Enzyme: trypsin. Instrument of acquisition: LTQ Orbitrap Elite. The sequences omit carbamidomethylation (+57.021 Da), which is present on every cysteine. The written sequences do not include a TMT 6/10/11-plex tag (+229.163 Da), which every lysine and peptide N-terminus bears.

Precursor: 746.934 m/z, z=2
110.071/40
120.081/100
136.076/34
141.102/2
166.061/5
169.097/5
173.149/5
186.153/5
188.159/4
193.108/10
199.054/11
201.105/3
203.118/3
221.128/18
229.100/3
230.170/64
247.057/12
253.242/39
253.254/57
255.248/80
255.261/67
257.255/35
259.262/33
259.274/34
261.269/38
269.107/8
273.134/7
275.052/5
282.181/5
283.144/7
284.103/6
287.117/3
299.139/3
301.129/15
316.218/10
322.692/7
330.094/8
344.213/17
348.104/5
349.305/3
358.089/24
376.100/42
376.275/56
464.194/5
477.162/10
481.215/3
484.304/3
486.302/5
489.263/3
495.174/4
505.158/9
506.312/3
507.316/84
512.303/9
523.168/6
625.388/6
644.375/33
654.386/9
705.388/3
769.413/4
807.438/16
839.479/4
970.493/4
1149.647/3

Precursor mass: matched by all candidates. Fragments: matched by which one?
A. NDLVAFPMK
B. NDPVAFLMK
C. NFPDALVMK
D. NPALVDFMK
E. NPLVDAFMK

D

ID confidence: almost certain, 99%
Labelled peaks: {"y1": 376.28, "y2": 507.32, "y3": 654.39, "y4": 769.41, "y8": 1149.65, "b1": 344.21, "b3": 512.30, "b4": 625.39, "b6": 839.48, "a1": 316.22, "a3": 484.30, "PAL internal": 282.18, "imm(F)": 120.08, "tag ion": 230.17}